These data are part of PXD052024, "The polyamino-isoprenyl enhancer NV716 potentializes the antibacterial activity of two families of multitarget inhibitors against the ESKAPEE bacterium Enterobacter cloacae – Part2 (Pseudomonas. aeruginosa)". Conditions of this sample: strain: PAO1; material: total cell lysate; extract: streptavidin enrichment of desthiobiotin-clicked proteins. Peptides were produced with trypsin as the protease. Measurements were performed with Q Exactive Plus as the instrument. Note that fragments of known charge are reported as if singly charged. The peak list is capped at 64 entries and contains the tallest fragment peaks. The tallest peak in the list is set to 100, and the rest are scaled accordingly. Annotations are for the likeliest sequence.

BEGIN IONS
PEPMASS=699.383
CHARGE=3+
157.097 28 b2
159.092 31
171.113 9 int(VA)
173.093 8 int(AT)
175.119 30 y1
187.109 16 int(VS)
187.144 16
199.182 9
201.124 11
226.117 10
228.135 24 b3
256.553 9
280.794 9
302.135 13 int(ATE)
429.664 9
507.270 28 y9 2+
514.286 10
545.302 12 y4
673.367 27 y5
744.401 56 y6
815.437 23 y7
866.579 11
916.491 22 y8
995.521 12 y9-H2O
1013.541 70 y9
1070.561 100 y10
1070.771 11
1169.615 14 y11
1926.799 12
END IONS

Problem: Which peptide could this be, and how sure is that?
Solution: GVATEIVAVSVGPTAAQEQLR
Assignment confidence: 99%

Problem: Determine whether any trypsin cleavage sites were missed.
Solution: Missed cleavages: none.

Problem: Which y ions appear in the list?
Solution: y1, y4, y5, y6, y7, y8, y9, y10 and y11.

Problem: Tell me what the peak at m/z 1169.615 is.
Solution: m/z 1169.615 = y11; the last 11 residues (VGPTAAQEQLR), charge 1+.